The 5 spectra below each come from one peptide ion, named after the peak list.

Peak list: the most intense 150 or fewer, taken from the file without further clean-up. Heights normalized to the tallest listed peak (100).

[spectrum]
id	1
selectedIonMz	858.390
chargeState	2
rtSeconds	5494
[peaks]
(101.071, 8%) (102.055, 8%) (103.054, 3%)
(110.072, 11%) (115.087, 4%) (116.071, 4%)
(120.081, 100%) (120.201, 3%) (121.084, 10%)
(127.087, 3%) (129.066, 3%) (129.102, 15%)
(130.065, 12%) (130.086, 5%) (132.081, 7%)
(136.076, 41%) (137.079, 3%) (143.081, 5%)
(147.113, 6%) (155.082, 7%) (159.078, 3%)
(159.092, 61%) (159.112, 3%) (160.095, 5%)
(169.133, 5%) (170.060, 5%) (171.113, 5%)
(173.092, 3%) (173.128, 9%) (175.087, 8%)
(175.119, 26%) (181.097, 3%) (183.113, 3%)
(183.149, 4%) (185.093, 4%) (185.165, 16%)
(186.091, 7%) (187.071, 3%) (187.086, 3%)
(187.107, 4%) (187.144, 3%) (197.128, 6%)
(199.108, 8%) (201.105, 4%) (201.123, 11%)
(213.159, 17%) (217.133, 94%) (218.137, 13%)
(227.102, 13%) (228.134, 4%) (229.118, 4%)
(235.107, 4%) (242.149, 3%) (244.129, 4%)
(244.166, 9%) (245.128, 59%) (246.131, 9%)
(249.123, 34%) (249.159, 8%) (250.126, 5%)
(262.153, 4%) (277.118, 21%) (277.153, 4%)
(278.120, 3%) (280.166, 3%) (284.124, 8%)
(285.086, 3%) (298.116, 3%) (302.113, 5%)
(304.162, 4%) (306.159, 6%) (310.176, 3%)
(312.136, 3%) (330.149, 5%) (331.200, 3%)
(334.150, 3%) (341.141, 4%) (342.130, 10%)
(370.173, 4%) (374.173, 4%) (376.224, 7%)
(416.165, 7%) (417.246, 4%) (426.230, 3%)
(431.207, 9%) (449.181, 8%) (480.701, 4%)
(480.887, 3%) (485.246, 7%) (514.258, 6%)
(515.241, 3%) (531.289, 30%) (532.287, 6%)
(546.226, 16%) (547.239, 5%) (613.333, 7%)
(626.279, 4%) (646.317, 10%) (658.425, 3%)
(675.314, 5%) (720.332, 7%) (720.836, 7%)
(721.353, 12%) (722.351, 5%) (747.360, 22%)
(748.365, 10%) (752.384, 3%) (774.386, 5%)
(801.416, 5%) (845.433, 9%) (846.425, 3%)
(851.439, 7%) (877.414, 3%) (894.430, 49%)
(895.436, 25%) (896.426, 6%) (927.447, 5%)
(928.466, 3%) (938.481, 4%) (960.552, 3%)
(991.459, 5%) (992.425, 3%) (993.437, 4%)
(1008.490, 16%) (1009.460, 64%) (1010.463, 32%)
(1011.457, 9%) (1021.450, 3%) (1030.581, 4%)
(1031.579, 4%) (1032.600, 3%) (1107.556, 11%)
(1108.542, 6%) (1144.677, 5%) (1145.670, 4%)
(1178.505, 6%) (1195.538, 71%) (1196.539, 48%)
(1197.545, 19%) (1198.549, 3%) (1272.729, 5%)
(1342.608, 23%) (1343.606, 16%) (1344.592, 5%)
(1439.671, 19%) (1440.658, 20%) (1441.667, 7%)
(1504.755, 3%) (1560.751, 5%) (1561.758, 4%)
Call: FEPFWDFTDNLER
Conf.: near certain, 99%
Alternative assignments: none in contention
Mods: none
Bond coverage: 11 of 12
Protein match: Bifunctional arginine demethylase and lysyl-hydroxylase JMJD6 (JMJD6, Q9VD28)
Organism: Drosophila melanogaster
Neutral mass: 1714.765 Da
Fragment assignments: 120.081 (Imm-F) | 217.133 (PF-CO internal) | 1195.538 (y9) | 1009.460 (y8) | 159.092 (Imm-W) | 245.128 (PF internal) | 894.430 (y7) | 1196.539 (y9 13C) | 249.123 (a2) | 1010.463 (y8 13C) | 531.289 (y4) | 175.119 (y1) | 895.436 (y7 13C) | 1342.608 (y10) | 747.360 (y6) | 277.118 (b2) | 1439.671 (y11) | 1197.545 (y9 13C2) | 1343.606 (y10 13C) | 227.102 (EP internal) | 218.137 (PF-CO internal 13C) | 748.365 (y6 13C) | 646.317 (y5) | 121.084 (Imm-F 13C) | 431.207 (PFW internal) | 246.131 (PF internal 13C) | 199.108 (EP-CO internal) | 449.181 (FWD internal) | 102.055 (Imm-E) | 720.836 (y11++ 13C) | 720.332 (y11++) | 532.287 (y4 13C) | 1178.505 (y9-NH3) | 514.258 (y4-NH3) | 250.126 (a2 13C) | 302.113 (WD internal) | 160.095 (Imm-W 13C) | 417.246 (y3) | 228.134 (NL internal) | 304.162 (y2) | 993.437 (y8-NH3 13C) | 374.173 (b3) | 877.414 (y7-NH3) | 992.425 (y8-NH3) | 278.120 (b2 13C) | 1198.549 (y9 13C3)

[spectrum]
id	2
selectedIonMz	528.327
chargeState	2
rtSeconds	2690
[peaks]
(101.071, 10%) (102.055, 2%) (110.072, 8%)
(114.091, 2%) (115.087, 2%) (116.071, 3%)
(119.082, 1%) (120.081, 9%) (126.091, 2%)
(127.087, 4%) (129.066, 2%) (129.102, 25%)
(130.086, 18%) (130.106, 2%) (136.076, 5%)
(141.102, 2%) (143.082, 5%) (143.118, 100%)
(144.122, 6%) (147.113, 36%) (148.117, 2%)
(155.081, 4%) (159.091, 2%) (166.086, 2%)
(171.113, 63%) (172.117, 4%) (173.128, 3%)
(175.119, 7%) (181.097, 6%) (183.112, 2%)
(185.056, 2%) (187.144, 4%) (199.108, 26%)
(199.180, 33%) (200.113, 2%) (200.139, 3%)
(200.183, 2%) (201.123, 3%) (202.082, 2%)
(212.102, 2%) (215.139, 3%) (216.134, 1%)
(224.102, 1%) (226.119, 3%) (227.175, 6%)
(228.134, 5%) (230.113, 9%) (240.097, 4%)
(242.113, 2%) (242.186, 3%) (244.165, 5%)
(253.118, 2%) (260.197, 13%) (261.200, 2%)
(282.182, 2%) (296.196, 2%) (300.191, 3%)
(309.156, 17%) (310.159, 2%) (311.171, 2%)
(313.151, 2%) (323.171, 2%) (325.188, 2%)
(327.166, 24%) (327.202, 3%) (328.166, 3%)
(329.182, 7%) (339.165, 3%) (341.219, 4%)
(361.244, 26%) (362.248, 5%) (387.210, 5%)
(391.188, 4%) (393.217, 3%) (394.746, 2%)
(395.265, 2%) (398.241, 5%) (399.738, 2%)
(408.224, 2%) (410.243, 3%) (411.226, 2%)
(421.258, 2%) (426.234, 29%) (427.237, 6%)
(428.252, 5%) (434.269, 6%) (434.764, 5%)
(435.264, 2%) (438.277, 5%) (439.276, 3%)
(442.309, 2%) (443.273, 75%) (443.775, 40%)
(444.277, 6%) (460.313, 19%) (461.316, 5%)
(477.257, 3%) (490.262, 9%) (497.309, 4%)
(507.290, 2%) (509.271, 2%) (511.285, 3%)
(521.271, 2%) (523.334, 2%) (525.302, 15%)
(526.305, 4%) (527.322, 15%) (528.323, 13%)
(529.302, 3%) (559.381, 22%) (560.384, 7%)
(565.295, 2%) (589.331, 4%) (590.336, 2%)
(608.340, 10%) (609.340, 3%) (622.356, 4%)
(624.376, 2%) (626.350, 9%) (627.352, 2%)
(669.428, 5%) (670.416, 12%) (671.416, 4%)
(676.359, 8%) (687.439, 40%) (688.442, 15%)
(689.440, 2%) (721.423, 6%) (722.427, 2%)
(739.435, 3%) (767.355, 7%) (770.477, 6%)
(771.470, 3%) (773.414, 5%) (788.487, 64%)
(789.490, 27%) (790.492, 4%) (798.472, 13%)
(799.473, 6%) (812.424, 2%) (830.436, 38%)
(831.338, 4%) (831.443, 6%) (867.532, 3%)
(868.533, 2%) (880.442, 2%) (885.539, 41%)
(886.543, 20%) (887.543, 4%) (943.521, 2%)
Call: AVPTQVVTLK
Conf.: near certain, 99%
Alternative assignments: none in contention
Mods: none
Bond coverage: 8 of 9
Protein match: Protein piwi (piwi, Q9VKM1)
Organism: Drosophila melanogaster
Neutral mass: 1054.639 Da
Fragment assignments: 143.118 (a2) | 443.273 (y8++) | 788.487 (y7) | 171.113 (b2) | 885.539 (y8) | 443.775 (y8++ 13C) | 687.439 (y6) | 147.113 (y1) | 426.234 (VPTQ internal) | 789.490 (y7 13C) | 199.108 (PT internal) | 361.244 (y3) | 129.102 (y1-H2O) | 327.166 (PTQ internal) | 559.381 (y5) | 886.543 (y8 13C) | 460.313 (y4) | 130.086 (y1-NH3) | 309.156 (PTQ-H2O internal) | 688.442 (y6 13C) | 525.302 (PTQVV internal) | 528.323 (precursor++) | 260.197 (y2) | 670.416 (y6-NH3) | 101.071 (Imm-Q) | 230.113 (TQ internal) | 626.350 (PTQVVT internal) | 329.182 (TQV internal) | 560.384 (y5 13C) | 181.097 (PT-H2O internal) | 427.237 (VPTQ internal 13C) | 144.122 (a2 13C) | 770.477 (y7-H2O) | 444.277 (y8++ 13C2) | 434.269 (y8-H2O++) | 228.134 (QV internal) | 428.252 (TQVV internal) | 669.428 (y6-H2O) | 461.316 (y4 13C) | 434.764 (y8-NH3++) | 362.248 (y3 13C) | 671.416 (y6-NH3 13C) | 526.305 (PTQVV internal 13C) | 172.117 (b2 13C) | 790.492 (y7 13C2) | 887.543 (y8 13C2) | 187.144 (TL-CO internal) | 328.166 (PTQ internal 13C) | 327.202 (QVV internal) | 201.123 (VT internal) | 867.532 (y8-H2O) | 173.128 (VT-CO internal) | 215.139 (TL internal) | 300.191 (VVT internal) | 200.139 (QV-CO internal) | 242.186 (y2-H2O) | 627.352 (PTQVVT internal 13C) | 282.182 (VVT-H2O internal) | 148.117 (y1 13C) | 868.533 (y8-H2O 13C) | 183.112 (VT-H2O internal) | 212.102 (TQ-H2O internal) | 310.159 (PTQ-H2O internal 13C) | 200.113 (PT internal 13C) | 689.440 (y6 13C2) | 394.746 (y7++) | 261.200 (y2 13C) | 435.264 (y8-NH3++ 13C) | 130.106 (y1-H2O 13C) | 311.171 (TQV-H2O internal)

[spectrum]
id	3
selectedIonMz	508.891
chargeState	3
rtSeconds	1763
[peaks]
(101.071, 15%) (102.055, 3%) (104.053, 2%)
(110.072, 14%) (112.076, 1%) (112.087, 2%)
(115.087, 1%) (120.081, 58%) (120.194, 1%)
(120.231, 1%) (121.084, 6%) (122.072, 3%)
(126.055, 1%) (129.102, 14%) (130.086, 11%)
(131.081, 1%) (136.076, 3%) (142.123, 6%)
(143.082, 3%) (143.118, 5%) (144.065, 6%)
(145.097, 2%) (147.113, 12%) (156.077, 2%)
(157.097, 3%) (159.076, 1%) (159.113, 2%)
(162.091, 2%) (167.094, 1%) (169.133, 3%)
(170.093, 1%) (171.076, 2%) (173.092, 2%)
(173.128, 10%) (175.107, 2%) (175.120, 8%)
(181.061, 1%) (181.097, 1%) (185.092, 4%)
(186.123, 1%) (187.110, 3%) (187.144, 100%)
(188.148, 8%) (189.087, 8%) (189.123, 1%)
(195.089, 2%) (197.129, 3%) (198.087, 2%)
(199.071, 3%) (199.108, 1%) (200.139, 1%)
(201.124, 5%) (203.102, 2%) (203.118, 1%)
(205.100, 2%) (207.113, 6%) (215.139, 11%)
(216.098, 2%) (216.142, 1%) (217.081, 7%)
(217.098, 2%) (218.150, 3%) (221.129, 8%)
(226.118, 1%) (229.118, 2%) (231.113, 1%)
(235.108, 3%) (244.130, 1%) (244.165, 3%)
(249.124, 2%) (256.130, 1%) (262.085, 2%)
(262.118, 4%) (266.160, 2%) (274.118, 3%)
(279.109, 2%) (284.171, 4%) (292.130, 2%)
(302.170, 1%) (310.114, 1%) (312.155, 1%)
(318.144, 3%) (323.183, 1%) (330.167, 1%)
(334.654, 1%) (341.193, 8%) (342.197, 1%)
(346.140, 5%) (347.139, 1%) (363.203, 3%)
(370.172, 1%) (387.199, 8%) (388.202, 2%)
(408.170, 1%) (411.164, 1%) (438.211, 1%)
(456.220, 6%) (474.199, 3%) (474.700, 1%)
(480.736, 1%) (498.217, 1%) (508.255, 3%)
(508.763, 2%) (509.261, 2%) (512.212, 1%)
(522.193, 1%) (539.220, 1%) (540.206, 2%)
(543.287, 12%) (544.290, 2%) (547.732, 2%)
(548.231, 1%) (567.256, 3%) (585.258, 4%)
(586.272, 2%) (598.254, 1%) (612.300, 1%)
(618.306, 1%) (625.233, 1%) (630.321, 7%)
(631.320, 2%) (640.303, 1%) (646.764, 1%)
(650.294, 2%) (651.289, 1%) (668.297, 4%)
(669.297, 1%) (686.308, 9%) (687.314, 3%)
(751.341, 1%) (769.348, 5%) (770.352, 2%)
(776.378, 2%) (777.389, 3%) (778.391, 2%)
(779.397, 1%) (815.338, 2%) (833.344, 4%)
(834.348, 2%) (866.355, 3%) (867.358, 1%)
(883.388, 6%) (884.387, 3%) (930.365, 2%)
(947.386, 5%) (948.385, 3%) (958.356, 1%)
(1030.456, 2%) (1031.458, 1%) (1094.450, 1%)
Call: TIDTFNM(ox)TEDGHK
Conf.: near certain, 99%
Alternative assignments: none in contention
Mods: oxidation on M7
Bond coverage: 11 of 12
Neutral mass: 1523.651 Da
Fragment assignments: 187.144 (a2) | 120.081 (Imm-F) | 110.072 (Imm-H) | 129.102 (y1-H2O) | 147.113 (y1) | 215.139 (b2) | 130.086 (y1-NH3) | 686.308 (y6) | 189.087 (DT-CO internal) | 341.193 (y3) | 188.148 (a2 13C) | 221.129 (TF-CO internal) | 217.081 (DT internal) | 883.388 (y8-CH4SO) | 456.220 (y4) | 121.084 (Imm-F 13C) | 769.348 (y7-CH4SO) | 947.386 (y8) | 201.124 (ID-CO internal) | 833.344 (y7) | 585.258 (y5) | 668.297 (y6-H2O) | 262.118 (FN internal) | 284.171 (y2) | 199.071 (DT-H2O internal) | 687.314 (y6 13C) | 884.387 (y8-CH4SO 13C) | 102.055 (Imm-E) | 567.256 (y5-H2O) | 197.129 (b2-H2O) | 948.385 (y8 13C) | 474.199 (y8++) | 195.089 (GH internal) | 1030.456 (y9-CH4SO) | 104.053 (Imm-M) | 930.365 (y8-NH3) | 229.118 (ID internal) | 262.085 (NM(ox) internal) | 266.160 (y2-H2O) | 547.732 (y9++) | 834.348 (y7 13C) | 770.352 (y7-CH4SO 13C) | 249.124 (TF internal) | 815.338 (y7-H2O) | 1031.458 (y9-CH4SO 13C) | 342.197 (y3 13C) | 548.231 (y9++ 13C) | 539.220 (y9-NH3++) | 330.167 (b3) | 408.170 (y7-H2O++) | 669.297 (y6-H2O 13C) | 334.654 (y6-H2O++) | 323.183 (y3-H2O) | 231.113 (TF-H2O internal) | 167.094 (GH-CO internal) | 310.114 (DGH internal) | 598.254 (y10++) | 438.211 (y4-H2O) | 302.170 (a3) | 474.700 (y8++ 13C) | 312.155 (b3-H2O) | 1094.450 (y9) | 216.142 (b2 13C) | 646.764 (y11-H2O++)

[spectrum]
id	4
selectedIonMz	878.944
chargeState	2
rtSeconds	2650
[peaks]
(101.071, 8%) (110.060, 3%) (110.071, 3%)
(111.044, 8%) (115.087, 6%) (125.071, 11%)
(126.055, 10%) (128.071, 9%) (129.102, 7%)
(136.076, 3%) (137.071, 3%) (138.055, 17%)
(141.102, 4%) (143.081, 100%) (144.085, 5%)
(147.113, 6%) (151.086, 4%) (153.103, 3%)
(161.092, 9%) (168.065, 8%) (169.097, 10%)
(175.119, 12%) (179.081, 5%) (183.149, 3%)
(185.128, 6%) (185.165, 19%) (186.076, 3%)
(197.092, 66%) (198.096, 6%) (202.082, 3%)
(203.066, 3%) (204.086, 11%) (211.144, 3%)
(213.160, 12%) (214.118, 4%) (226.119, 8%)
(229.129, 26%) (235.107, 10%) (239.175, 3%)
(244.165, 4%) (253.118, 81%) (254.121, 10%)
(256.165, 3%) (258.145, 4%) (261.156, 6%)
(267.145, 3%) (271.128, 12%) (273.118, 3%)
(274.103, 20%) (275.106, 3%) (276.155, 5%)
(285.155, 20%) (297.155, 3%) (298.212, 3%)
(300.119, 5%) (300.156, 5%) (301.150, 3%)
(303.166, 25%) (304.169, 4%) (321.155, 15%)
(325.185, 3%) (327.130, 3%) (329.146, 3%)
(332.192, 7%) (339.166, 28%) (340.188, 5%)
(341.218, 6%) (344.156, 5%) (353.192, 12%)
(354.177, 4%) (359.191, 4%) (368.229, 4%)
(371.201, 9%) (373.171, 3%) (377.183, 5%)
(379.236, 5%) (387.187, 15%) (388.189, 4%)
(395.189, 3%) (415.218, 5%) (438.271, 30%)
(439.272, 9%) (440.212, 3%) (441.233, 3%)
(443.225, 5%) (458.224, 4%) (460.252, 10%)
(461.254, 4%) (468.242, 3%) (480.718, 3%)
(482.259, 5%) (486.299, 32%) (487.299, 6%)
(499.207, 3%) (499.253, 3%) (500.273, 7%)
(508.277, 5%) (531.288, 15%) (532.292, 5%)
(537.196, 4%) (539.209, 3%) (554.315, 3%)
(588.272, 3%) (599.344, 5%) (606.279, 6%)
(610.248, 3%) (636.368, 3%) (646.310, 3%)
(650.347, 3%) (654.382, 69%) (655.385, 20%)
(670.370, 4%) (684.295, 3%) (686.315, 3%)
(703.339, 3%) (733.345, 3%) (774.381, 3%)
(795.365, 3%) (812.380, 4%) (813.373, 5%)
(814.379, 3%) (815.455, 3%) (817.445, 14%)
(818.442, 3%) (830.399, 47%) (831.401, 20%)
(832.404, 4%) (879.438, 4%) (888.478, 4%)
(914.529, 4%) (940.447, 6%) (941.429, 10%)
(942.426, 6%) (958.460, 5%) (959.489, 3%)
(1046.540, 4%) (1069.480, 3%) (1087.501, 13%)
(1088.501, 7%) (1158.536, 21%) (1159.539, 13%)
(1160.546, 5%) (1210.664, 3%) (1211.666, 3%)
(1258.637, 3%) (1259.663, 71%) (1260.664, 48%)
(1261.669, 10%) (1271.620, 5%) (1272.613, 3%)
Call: LVSDALAEQPSDAGAANK
Conf.: near certain, 99%
Alternative assignments: none in contention
Mods: none
Bond coverage: 14 of 17
Protein match: Zinc-finger protein at 72D, isoform B (Zn72D, Q86BI3)
Organism: Drosophila melanogaster
Neutral mass: 1755.873 Da
Fragment assignments: 830.399 (y9) | 1158.536 (y12) | 831.401 (y9 13C) | 185.165 (a2) | 531.288 (y6) | 1087.501 (y11) | 1159.539 (y12 13C) | 213.160 (b2) | 941.429 (y10-NH3) | 460.252 (y5) | 101.071 (Imm-Q) | 129.102 (y1-H2O) | 332.192 (y3) | 1088.501 (y11 13C) | 147.113 (y1) | 261.156 (y2) | 942.426 (y10-NH3 13C) | 940.447 (y10-H2O) | 443.225 (y5-NH3) | 415.218 (b4) | 1271.620 (y13) | 813.373 (y9-NH3) | 958.460 (y10) | 599.344 (b6) | 1160.546 (y12 13C2) | 532.292 (y6 13C) | 670.370 (b7) | 832.404 (y9 13C2) | 461.254 (y5 13C) | 468.242 (b5-H2O) | 733.345 (y8) | 646.310 (y7) | 1272.613 (y13 13C) | 814.379 (y9-NH3 13C)

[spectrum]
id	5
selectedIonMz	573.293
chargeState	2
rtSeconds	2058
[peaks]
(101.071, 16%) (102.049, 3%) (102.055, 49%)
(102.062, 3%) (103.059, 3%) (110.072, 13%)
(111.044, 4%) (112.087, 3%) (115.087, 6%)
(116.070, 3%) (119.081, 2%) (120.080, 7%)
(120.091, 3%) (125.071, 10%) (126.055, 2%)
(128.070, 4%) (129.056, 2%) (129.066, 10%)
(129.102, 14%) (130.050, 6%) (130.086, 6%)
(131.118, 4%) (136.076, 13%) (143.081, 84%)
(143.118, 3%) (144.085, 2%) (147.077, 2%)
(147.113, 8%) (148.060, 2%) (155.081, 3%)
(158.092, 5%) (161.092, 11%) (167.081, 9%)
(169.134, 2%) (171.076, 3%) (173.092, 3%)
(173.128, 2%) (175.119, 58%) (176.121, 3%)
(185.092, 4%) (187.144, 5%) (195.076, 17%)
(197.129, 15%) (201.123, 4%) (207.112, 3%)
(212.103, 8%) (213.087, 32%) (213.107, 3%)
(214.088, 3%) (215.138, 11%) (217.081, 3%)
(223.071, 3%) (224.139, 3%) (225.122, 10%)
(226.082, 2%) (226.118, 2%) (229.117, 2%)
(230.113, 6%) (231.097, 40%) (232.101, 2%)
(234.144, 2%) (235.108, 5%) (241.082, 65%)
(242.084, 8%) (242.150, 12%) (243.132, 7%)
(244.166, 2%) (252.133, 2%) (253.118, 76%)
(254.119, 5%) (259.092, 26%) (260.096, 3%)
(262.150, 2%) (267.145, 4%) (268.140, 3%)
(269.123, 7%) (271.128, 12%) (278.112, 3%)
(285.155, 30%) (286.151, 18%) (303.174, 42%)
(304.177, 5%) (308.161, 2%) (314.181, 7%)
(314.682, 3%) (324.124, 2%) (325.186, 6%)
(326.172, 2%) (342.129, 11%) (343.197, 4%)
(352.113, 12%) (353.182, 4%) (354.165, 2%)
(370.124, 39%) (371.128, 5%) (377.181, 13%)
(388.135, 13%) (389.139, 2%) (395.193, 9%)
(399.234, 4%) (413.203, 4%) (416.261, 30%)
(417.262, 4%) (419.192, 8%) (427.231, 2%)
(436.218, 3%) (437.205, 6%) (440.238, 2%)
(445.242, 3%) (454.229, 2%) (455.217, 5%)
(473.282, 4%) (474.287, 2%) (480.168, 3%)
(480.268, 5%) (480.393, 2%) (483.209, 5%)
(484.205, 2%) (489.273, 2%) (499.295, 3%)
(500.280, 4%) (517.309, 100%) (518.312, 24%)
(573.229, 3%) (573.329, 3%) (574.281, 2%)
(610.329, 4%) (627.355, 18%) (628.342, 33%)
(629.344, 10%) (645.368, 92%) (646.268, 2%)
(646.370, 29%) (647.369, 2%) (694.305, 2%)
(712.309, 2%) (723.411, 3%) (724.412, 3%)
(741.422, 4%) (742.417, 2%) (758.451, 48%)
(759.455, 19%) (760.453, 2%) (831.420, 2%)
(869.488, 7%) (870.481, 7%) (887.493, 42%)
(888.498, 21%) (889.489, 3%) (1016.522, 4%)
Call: EEELQTIQR
Conf.: near certain, 99%
Alternative assignments: none in contention
Mods: none
Bond coverage: 7 of 8
Protein match: Zinc-finger protein at 72D, isoform B (Zn72D, Q86BI3)
Organism: Drosophila melanogaster
Neutral mass: 1144.571 Da
Fragment assignments: 517.309 (y4) | 645.368 (y5) | 241.082 (b2-H2O) | 175.119 (y1) | 102.055 (a1) | 758.451 (y6) | 887.493 (y7) | 303.174 (y2) | 231.097 (a2) | 370.124 (b3-H2O) | 628.342 (y5-NH3) | 416.261 (y3) | 646.370 (y5 13C) | 259.092 (b2) | 518.312 (y4 13C) | 888.498 (y7 13C) | 759.455 (y6 13C) | 286.151 (y2-NH3) | 627.355 (y5-H2O) | 101.071 (Imm-Q) | 197.129 (TI-H2O internal) | 388.135 (b3) | 242.150 (LQ internal) | 215.138 (TI internal) | 629.344 (y5-NH3 13C) | 225.122 (EL-H2O internal) | 212.103 (QT-H2O internal) | 242.084 (b2-H2O 13C) | 869.488 (y7-H2O) | 243.132 (EL internal) | 314.181 (y5-H2O++) | 230.113 (QT internal) | 325.186 (LQT-H2O internal) | 158.092 (y1-NH3) | 483.209 (b4-H2O) | 304.177 (y2 13C) | 371.128 (b3-H2O 13C) | 187.144 (TI-CO internal) | 399.234 (y3-NH3) | 417.262 (y3 13C) | 343.197 (LQT internal) | 741.422 (y6-NH3) | 500.280 (y4-NH3) | 112.087 (Imm-R-NH3) | 213.107 (QT-H2O internal 13C) | 260.096 (b2 13C) | 499.295 (y4-H2O) | 176.121 (y1 13C) | 314.682 (y5-H2O++ 13C) | 103.059 (a1 13C) | 232.101 (a2 13C) | 760.453 (y6 13C2) | 647.369 (y5 13C2) | 389.139 (b3 13C) | 712.309 (b6-H2O)

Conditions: Sample from Drosophila melanogaster. Enzyme: trypsin. Acquisition: HCD on Q Exactive.